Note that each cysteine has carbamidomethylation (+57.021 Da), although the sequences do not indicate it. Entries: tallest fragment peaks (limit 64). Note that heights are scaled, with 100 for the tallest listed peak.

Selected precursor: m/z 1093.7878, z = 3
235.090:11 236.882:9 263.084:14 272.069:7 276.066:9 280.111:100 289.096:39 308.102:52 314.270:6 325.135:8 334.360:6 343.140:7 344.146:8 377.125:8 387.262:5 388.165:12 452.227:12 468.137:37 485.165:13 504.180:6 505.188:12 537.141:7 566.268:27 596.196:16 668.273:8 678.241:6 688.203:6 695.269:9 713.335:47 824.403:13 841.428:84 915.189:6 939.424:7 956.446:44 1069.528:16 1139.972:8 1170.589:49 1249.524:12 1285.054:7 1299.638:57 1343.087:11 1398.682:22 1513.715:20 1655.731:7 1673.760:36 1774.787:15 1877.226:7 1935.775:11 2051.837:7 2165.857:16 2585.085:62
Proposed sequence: CFCQVSGYLDDCTCDVETIDKFNNYR
Chance of being right: 0.99
Molecular formula: C137H203N37O49S4
Monoisotopic mass: 3278.3413 Da
Precursor error: +0.1 ppm
Explained intensity: 81%
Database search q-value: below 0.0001
Protein: ERO1-like protein alpha (Ero1a, Q8R4A1)
Location: 35-60
Organism: Rattus norvegicus
Measured neutral mass: 3278.342 Da
Residues whose order the peaks leave open: C1-F2, G7-C12, N24-R26
Identified fragments: 280.111 (a2) | 841.428 (y6) | 2585.085 (y21) | 1299.638 (y10) | 308.102 (b2) | 1170.589 (y9) | 713.335 (y5) | 956.446 (y7) | 289.096 (internal-CQ) | 468.137 (b3) | 1673.760 (y13) | 566.268 (y4) | 1398.682 (y11) | 1513.715 (y12) | 596.196 (b4) | 1069.528 (y8) | 1774.787 (y14) | 824.403 (y6-NH3) | 388.165 (internal-CQV) | 1249.524 (y20 2+) | 452.227 (y3) | 695.269 (b5) | 276.066 (internal-DC) | 344.146 (internal-LDD) | 1655.731 (y13-H2O) | 537.141 (internal-DCTC) | 939.424 (y7-NH3) | 678.241 (b5-NH3)

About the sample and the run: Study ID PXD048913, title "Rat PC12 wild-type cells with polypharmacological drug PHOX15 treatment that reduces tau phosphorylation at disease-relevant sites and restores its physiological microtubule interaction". This one is from Rattus norvegicus. The protease here was trypsin. Analysis was carried out on Q Exactive.